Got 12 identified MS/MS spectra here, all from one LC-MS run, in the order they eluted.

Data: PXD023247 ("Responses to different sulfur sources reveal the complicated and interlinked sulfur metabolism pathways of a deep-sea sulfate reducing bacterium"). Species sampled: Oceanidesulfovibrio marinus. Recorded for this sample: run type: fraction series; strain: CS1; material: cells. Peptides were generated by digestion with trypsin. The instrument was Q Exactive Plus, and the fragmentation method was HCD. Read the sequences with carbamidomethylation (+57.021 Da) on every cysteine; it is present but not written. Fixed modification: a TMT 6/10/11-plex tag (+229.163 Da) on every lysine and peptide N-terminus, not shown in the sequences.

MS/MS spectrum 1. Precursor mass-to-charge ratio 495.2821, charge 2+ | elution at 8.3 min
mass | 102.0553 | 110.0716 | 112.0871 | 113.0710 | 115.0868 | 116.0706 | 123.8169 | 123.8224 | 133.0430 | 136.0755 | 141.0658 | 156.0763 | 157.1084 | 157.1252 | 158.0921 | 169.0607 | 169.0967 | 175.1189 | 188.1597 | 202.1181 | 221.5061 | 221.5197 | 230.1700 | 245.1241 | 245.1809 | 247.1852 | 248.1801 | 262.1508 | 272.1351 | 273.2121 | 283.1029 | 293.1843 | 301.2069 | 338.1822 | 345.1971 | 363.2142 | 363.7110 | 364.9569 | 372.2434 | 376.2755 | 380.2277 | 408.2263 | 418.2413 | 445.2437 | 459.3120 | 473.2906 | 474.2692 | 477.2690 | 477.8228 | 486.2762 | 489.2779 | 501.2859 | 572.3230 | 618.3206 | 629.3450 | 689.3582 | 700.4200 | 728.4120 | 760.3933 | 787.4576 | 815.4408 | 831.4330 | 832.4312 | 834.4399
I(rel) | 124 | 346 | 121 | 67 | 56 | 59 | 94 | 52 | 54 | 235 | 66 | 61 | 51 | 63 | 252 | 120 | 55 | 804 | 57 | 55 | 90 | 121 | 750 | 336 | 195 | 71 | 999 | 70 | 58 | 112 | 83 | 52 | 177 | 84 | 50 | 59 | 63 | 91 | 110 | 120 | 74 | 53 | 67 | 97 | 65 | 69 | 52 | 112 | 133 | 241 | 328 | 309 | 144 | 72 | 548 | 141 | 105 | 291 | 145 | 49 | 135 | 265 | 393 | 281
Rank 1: AAEAGVSR
Probability correct: 0.99
Interpreted peaks:
102.0553,Imm-E
112.0871,Imm-R-NH3
157.1084,y1-H2O
158.0921,y1-NH3
175.1189,y1
230.1700,intact tag
245.1241,y2-NH3
262.1508,y2
273.2121,a1
301.2069,b1
372.2434,b2
418.2413,y4
473.2906,a3
486.2762,prec-H2O²⁺
489.2779,y5
501.2859,b3
572.3230,b4
618.3206,y6
629.3450,b5
689.3582,y7
700.4200,a6
728.4120,b6
815.4408,b7

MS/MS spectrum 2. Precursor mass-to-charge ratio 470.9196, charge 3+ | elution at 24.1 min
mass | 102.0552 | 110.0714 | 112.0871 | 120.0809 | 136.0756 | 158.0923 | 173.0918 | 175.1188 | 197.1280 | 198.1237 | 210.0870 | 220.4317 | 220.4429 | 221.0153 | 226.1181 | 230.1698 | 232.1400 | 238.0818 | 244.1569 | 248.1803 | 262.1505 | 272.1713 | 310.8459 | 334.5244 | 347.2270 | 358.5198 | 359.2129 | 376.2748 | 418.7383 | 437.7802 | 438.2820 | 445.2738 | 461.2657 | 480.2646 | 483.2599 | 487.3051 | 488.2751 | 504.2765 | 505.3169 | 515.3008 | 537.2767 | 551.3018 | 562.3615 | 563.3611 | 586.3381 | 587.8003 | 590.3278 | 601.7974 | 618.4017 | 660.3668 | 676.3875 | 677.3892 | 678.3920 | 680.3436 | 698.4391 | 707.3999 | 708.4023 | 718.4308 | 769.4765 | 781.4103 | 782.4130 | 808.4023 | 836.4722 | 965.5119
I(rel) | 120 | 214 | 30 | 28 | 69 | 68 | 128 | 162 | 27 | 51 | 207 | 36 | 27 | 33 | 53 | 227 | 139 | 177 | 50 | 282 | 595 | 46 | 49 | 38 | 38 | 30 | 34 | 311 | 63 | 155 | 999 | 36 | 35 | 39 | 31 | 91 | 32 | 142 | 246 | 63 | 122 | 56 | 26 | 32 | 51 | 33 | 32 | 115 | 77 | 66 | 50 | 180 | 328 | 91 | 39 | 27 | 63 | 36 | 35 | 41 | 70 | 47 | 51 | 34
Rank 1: SYAEAGVSLER
Probability correct: 0.90
Interpreted peaks:
102.0552,Imm-E
112.0871,Imm-R-NH3
136.0756,Imm-Y
158.0923,y1-NH3
175.1188,y1
230.1698,intact tag
480.2646,b2
504.2765,y4
551.3018,b3
660.3668,y6
680.3436,b4
808.4023,b6

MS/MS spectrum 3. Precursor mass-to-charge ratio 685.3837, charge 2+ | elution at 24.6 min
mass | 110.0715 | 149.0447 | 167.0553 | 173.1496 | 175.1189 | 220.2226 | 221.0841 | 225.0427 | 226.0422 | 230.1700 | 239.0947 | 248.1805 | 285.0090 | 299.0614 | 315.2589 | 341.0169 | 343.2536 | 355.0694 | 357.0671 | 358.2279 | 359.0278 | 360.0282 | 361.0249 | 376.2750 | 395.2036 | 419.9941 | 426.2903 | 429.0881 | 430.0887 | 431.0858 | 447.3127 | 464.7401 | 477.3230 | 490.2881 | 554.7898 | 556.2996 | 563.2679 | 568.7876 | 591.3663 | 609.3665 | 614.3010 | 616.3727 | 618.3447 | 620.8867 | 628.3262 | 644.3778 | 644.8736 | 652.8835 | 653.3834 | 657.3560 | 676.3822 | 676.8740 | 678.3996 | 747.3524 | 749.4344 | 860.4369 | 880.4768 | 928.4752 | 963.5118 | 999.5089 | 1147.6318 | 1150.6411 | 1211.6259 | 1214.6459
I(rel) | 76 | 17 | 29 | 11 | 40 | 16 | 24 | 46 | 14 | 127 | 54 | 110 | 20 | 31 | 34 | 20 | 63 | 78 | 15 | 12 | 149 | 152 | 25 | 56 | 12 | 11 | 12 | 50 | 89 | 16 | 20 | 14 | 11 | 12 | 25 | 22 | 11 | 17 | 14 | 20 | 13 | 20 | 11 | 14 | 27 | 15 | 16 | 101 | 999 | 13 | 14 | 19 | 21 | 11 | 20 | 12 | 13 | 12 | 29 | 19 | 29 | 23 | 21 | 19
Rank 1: LM(+15.99)MASNTK
Probability correct: 0.90
Interpreted peaks:
230.1700,intact tag
315.2589,a1
343.2536,b1
376.2750,y1
426.2903,b2-CH4SO
477.3230,y2
490.2881,b2
591.3663,y3
653.3834,prec-CH4SO²⁺
676.3822,prec-H2O²⁺
676.8740,prec-NH3²⁺
678.3996,y4
749.4344,y5
880.4768,y6
963.5118,y7-CH4SO

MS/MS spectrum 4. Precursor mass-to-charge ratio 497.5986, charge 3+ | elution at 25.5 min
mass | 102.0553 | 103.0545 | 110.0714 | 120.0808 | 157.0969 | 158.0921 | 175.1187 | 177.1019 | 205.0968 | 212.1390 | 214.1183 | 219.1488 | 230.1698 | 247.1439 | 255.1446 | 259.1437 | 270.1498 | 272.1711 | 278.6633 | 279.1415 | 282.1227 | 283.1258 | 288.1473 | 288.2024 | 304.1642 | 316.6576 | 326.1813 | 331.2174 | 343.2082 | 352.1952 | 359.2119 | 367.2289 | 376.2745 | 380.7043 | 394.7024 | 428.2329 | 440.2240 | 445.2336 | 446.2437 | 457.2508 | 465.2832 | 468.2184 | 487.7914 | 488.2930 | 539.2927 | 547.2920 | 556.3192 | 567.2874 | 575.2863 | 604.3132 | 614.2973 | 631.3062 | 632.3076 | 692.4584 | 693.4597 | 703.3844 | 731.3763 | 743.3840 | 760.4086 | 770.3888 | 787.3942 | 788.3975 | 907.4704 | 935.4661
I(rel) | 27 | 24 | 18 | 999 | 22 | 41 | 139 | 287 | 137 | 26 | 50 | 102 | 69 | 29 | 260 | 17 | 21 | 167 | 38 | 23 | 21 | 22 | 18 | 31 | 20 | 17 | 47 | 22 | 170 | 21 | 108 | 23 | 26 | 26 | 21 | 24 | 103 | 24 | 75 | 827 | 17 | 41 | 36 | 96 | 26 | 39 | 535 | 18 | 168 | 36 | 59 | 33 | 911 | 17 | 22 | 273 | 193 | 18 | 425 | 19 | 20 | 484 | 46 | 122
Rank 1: ESEGVGFVNAPR
Probability correct: 0.99
Interpreted peaks:
102.0553,Imm-E
120.0808,Imm-F
157.0969,int(GV)
158.0921,y1-NH3
175.1187,y1
177.1019,int(GF-CO)
205.0968,int(GF)
214.1183,int(VN)
219.1488,int(FV-CO)
230.1698,intact tag
247.1439,int(FV)
255.1446,y2-NH3
270.1498,y5-NH3²⁺
272.1711,y2
278.6633,y5²⁺
304.1642,int(VGF)
326.1813,y3-NH3
331.2174,a1
343.2082,y3
352.1952,y6²⁺
359.2119,b1
380.7043,y7²⁺
428.2329,b2-H2O
440.2240,y4-NH3
446.2437,b2
457.2508,y4
539.2927,y5-NH3
547.2920,a3
556.3192,y5
575.2863,b3
604.3132,a4
614.2973,b4-H2O
632.3076,b4
703.3844,y6
731.3763,b5
743.3840,y7-NH3
760.4086,y7
770.3888,b6-H2O
788.3975,b6
907.4704,a7
935.4661,b7

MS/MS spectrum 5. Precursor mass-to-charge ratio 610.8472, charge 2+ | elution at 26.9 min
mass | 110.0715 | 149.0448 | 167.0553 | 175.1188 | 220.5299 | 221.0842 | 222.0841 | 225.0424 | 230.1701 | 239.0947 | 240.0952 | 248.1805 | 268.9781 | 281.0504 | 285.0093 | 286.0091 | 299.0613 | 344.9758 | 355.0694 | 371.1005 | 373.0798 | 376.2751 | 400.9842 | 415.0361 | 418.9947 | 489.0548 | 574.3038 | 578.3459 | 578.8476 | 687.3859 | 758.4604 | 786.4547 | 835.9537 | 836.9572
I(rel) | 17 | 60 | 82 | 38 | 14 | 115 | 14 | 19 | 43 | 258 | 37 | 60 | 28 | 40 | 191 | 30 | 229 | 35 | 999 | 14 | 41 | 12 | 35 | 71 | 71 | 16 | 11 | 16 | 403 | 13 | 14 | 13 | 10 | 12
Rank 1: SQELVM(+15.99)LR
Probability correct: 0.90
Interpreted peaks:
175.1188,y1
230.1701,intact tag
574.3038,b3
578.8476,prec-CH4SO²⁺
687.3859,b4
758.4604,a5
786.4547,b5

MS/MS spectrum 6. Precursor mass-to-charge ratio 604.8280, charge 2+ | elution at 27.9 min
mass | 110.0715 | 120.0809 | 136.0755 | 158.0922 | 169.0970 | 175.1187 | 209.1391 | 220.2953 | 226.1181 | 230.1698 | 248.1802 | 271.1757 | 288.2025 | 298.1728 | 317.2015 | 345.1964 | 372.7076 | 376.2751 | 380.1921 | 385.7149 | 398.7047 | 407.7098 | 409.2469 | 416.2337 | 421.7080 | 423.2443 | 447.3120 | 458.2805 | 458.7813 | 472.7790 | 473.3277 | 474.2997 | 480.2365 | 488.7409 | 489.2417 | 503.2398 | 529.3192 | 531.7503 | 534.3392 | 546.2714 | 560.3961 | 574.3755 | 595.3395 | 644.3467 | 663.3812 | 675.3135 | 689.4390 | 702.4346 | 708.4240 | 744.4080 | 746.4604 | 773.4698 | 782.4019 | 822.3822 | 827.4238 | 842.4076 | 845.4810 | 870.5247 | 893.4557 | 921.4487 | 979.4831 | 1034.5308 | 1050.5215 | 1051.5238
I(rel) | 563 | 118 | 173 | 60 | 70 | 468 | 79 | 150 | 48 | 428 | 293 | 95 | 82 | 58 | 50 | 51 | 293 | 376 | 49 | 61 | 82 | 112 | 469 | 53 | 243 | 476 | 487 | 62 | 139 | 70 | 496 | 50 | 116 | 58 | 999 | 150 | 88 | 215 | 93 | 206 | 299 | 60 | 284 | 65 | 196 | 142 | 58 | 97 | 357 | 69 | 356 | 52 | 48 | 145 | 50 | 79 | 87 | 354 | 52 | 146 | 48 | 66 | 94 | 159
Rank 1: SGGDEFVLR
Probability correct: 0.99
Interpreted peaks:
120.0809,Imm-F
158.0922,y1-NH3
175.1187,y1
230.1698,intact tag
271.1757,y2-NH3
288.2025,y2
317.2015,b1
534.3392,y4
546.2714,b4
663.3812,y5
675.3135,b5
822.3822,b6
893.4557,a7
921.4487,b7
1034.5308,b8
Probably mixed in: DIHIHVPAGATPK, 3+, precursor 605.36. Ions: y1 376.2751, b2 458.2805, y2 473.3277, y3 574.3755, b3 595.3395, y5 702.4346, b4 708.4240, y6 773.4698, b5 845.4810, y7 870.5247

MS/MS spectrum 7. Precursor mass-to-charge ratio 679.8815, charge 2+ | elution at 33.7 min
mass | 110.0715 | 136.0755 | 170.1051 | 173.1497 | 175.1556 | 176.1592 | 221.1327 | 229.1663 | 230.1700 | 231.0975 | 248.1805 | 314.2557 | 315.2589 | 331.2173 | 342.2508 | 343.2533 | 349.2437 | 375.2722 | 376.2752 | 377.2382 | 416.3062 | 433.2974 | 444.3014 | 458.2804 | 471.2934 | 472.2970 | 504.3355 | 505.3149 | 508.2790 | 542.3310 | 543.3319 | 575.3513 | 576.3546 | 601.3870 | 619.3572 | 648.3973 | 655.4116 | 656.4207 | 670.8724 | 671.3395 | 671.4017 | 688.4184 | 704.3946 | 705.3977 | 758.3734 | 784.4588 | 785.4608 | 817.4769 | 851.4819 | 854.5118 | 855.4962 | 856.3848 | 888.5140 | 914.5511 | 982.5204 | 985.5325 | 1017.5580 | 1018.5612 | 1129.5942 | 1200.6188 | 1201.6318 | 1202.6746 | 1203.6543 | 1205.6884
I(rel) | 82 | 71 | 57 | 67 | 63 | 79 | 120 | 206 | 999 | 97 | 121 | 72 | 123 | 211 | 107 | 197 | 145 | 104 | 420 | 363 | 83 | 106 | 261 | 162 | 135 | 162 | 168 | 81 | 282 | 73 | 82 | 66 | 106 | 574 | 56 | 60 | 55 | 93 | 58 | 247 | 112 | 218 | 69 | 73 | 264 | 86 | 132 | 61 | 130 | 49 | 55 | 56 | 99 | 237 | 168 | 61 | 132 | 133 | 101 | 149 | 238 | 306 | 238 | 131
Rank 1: FMYSPGAK
Probability correct: 0.99
Interpreted peaks:
136.0755,Imm-Y
230.1700,intact tag
349.2437,a1
376.2752,y1
377.2382,b1
504.3355,y3
508.2790,b2
601.3870,y4
670.8724,prec-H2O²⁺
671.3395,b3
688.4184,y5
758.3734,b4
851.4819,y6
982.5204,y7

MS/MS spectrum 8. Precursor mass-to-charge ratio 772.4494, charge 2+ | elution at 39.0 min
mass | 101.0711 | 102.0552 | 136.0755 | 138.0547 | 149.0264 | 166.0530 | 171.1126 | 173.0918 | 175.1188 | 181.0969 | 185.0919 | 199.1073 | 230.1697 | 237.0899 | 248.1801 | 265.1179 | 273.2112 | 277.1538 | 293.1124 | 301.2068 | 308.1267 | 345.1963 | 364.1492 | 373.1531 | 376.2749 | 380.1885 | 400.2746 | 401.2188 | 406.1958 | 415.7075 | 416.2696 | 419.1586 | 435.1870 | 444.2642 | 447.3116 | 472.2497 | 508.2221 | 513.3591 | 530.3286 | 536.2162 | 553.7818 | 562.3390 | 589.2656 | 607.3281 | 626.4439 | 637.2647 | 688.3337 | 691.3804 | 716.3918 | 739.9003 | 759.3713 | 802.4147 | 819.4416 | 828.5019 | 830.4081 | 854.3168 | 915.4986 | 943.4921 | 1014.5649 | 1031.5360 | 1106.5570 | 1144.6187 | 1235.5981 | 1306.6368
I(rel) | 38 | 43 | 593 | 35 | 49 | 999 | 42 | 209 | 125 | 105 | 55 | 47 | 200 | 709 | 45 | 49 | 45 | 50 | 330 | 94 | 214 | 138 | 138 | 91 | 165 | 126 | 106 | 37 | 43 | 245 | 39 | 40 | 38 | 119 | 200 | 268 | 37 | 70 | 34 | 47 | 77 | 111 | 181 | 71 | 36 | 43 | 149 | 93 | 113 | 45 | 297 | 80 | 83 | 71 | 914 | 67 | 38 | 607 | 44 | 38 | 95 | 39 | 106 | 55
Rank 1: AVILSDGEIIER
Probability correct: 0.90
Interpreted peaks:
102.0552,Imm-E
175.1188,y1
230.1697,intact tag
273.2112,a1
301.2068,b1
400.2746,b2
513.3591,b3
530.3286,y4
626.4439,b4
716.3918,y6
828.5019,b6
1014.5649,b8
1031.5360,y9
1144.6187,y10
Probably mixed in: DEDVAAIYEAAM(+15.99), 2+, precursor 771.86. Ions: y1 166.0530, y2 237.0899, y3 308.1267, b3 589.2656, b4 688.3337, b5 759.3713, b6 830.4081, b7 943.4921, b8 1106.5570, b9 1235.5981, b10 1306.6368

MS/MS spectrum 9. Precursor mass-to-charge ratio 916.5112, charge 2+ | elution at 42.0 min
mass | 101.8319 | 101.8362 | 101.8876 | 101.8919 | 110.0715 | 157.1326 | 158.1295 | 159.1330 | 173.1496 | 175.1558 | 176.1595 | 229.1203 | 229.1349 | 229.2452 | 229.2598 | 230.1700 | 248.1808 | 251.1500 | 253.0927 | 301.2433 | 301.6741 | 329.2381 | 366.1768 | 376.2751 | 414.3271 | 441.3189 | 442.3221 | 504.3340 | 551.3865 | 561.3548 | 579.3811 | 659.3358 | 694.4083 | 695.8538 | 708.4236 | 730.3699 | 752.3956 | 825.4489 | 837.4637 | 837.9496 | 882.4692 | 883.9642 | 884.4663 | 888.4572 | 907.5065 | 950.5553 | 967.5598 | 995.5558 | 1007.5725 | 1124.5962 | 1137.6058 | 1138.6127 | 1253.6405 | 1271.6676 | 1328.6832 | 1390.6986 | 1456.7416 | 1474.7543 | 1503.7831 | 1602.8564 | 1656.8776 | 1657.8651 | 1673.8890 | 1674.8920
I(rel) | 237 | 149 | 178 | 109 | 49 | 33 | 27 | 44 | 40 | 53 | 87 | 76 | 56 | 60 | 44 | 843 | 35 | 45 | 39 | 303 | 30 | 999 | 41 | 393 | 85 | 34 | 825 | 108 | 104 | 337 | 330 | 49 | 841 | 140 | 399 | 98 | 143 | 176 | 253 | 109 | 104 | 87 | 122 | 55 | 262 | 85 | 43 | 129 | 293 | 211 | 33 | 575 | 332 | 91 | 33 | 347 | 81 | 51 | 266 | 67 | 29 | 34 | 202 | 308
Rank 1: VLHDMGLEFGQK
Probability correct: 0.99
Interpreted peaks:
110.0715,Imm-H
230.1700,intact tag
251.1500,int(LH)
253.0927,int(HD)
301.2433,a1
329.2381,b1
366.1768,int(LHD)
376.2751,y1
414.3271,a2
442.3221,b2
504.3340,y2
551.3865,a3
561.3548,y3
579.3811,b3
694.4083,b4
695.8538,y10²⁺
708.4236,y4
752.3956,y11²⁺
825.4489,b5
837.4637,y5
882.4692,b6
907.5065,prec-H2O²⁺
950.5553,y6
967.5598,a7
995.5558,b7
1007.5725,y7
1124.5962,b8
1138.6127,y8
1253.6405,y9
1271.6676,b9
1328.6832,b10
1390.6986,y10
1456.7416,b11
1503.7831,y11

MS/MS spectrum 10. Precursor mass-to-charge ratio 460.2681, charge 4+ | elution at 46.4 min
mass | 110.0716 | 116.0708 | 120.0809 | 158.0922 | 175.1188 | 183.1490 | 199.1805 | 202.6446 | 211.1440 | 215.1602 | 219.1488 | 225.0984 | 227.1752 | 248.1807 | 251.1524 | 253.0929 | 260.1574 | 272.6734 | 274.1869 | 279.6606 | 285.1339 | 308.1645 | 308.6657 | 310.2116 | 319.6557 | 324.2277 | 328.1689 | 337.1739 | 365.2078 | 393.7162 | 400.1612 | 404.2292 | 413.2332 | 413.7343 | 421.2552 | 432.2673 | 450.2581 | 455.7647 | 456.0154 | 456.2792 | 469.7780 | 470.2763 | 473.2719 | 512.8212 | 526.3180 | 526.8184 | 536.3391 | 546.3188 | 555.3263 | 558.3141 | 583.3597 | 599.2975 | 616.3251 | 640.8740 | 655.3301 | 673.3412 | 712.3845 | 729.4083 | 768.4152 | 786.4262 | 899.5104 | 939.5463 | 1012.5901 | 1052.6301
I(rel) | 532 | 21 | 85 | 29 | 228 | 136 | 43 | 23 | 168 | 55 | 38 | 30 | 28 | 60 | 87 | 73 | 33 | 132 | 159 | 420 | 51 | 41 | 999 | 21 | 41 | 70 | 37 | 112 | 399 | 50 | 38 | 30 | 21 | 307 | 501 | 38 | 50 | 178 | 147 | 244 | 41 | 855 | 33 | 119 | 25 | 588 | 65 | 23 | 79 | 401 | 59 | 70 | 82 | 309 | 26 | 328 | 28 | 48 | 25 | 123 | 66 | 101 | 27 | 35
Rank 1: RDDIPLLIDHFVR
Probability correct: 0.99
Interpreted peaks:
110.0716,Imm-H
120.0809,Imm-F
158.0922,y1-NH3
175.1188,y1
183.1490,int(IP-CO)
199.1805,int(LL-CO)
211.1440,int(IP)
225.0984,int(DH-CO)
227.1752,int(LL)
251.1524,b2²⁺
253.0929,int(DH)
274.1869,y2
279.6606,y4²⁺
285.1339,int(HF)
308.6657,b3²⁺
324.2277,int(IPL)
328.1689,y5-H2O²⁺
337.1739,y5²⁺
365.2078,b4²⁺
393.7162,y6²⁺
400.1612,int(DHF)
404.2292,y3-NH3
413.7343,b5²⁺
421.2552,y3
450.2581,y7²⁺
455.7647,prec-H2O⁴⁺
456.0154,prec-NH3⁴⁺
470.2763,b6²⁺
473.2719,b10³⁺
526.8184,b7²⁺
546.3188,y9-H2O²⁺
555.3263,y9²⁺
558.3141,y4
583.3597,b8²⁺
599.2975,b3-NH3
616.3251,b3
640.8740,b9²⁺
655.3301,y5-H2O
673.3412,y5
712.3845,b4-NH3
729.4083,b4
768.4152,y6-H2O
786.4262,y6
899.5104,y7
939.5463,b6
1012.5901,y8
1052.6301,b7

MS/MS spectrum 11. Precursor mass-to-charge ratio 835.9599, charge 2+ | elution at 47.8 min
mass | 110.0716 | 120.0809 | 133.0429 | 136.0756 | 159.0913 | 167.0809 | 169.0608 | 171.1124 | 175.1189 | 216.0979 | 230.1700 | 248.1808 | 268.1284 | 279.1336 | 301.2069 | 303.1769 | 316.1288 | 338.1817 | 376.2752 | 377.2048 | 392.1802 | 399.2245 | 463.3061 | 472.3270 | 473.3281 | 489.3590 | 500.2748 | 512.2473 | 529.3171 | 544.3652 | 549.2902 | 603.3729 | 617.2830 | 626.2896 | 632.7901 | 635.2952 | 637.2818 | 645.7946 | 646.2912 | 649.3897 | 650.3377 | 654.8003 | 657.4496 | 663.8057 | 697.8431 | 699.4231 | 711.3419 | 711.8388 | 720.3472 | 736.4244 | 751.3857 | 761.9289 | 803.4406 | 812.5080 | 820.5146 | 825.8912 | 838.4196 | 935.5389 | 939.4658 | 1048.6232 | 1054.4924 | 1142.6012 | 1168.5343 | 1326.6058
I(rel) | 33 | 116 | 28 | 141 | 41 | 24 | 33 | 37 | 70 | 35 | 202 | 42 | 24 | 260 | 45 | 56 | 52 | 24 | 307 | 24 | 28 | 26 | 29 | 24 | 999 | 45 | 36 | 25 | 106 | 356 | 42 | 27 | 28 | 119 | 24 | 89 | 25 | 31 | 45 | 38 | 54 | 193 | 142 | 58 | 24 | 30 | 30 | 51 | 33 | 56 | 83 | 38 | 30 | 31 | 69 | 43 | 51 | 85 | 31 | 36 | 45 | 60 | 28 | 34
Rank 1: ALDLGIWGSPEQR
Probability correct: 0.90
Interpreted peaks:
159.0913,Imm-W
175.1189,y1
230.1700,intact tag
301.2069,b1
303.1769,y2
512.2473,y4-NH3
529.3171,b3
699.4231,b5
812.5080,b6
1142.6012,y10

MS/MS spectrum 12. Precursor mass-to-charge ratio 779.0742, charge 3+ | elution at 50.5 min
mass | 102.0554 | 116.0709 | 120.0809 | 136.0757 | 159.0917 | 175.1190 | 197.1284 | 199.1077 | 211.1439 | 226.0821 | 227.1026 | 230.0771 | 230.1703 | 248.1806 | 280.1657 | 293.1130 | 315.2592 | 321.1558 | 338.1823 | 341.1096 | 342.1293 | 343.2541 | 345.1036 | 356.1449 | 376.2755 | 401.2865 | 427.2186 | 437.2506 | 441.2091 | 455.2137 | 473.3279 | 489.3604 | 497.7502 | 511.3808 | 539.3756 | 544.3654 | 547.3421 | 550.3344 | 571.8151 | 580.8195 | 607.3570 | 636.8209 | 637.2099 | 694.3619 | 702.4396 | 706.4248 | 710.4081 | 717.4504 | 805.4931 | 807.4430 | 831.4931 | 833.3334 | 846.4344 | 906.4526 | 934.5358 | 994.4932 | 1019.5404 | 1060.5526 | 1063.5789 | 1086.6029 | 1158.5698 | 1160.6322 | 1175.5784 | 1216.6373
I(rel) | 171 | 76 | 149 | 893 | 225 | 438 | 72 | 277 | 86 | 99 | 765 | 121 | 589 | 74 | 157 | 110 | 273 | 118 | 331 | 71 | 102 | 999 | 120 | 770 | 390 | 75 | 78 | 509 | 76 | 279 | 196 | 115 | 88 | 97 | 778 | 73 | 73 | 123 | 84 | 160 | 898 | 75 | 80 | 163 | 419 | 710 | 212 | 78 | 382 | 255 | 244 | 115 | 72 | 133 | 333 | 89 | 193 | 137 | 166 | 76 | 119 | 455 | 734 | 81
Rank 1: IPVYENDDPEEVVGIVYR
Probability correct: 0.99
Interpreted peaks:
102.0554,Imm-E
136.0757,Imm-Y
175.1190,y1
197.1284,int(PV)
199.1077,int(PE-CO)
227.1026,int(PE)
230.0771,int(ND)
230.1703,intact tag
293.1130,int(YE)
315.2592,a1
321.1558,y2-NH3
338.1823,y2
342.1293,int(DPE)
343.2541,b1
345.1036,int(NDD)
356.1449,int(PEE)
437.2506,y3
455.2137,int(PEEV)
511.3808,a3
539.3756,b3
550.3344,y4
571.8151,y10-H2O²⁺
580.8195,y10²⁺
607.3570,y5
702.4396,b4
706.4248,y6
805.4931,y7
934.5358,y8
1060.5526,b7
1063.5789,y9
1160.6322,y10
1175.5784,b8